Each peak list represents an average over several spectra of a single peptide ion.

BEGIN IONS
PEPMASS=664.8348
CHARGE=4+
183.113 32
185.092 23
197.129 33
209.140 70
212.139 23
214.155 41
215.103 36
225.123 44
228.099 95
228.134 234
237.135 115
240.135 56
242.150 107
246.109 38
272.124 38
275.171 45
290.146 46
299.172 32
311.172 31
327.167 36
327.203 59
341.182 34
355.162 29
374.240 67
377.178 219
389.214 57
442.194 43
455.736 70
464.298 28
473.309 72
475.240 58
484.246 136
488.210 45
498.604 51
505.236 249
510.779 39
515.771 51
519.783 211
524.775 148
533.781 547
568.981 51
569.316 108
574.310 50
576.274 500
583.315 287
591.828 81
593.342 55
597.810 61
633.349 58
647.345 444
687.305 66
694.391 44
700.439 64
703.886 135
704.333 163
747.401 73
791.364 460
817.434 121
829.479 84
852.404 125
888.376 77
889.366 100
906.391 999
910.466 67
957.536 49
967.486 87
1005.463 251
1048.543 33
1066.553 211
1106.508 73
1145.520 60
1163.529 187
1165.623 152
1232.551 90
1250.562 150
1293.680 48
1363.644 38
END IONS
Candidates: {"HVKVETTDGVVQLSGTVDSQAQSDR": "99%"}
Modifications: none
Explained intensity: 83%
From protein: Osmotically-inducible protein Y (osmY, P0AFH8)
Protein's organism: Escherichia coli
Residues whose order the peaks leave open: H1-V2, K3-V4, T7-D8, D24-R25
Marked peaks:
ion	m/z
y2+ +DR	290.146
y3+ +S	377.178
y4+ +Q	505.236
y5+ +A	576.274
y6+ +Q	704.333
y7+ +S	791.364
y8+ +D	906.391
y9+ +V	1005.463
y10+ +T	1106.508
y11+ +G	1163.529
y12+ +S	1250.562
y13+ +L	1363.644
b2+ +HV	237.135
b4+ +KV	464.298
b5+ +E	593.342
b6+ +T	694.391
b8+ +TD	910.466
b8++	455.736
b9+ +G	967.486
b9++	484.246
b10+ +V	1066.553
b10++	533.781
b11+ +V	1165.623
b11++	583.315
b11+++	389.214
b12+ +Q	1293.680
b12++	647.345
b13++ +L	703.886
b14++ +S	747.401
b14+++	498.604
y4-NH3+	488.210
y6-NH3+	687.305
y8-H2O+	888.376
y8-NH3+	889.366
y11-H2O+	1145.520
y12-H2O+	1232.551
b9-H2O++	475.240
b10-H2O+	1048.543
b10-H2O++	524.775
b11-H2O++	574.310
b16-H2O++	817.434
a2+	209.140
int QL-CO	214.155
int VD	215.103
int SGT-H2O	228.099
int VQ	228.134
int QL	242.150
int SGT	246.109
int DGV	272.124
int VVQ	327.203

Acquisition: Origin (species): Escherichia coli. Fragmentation was carried out by HCD.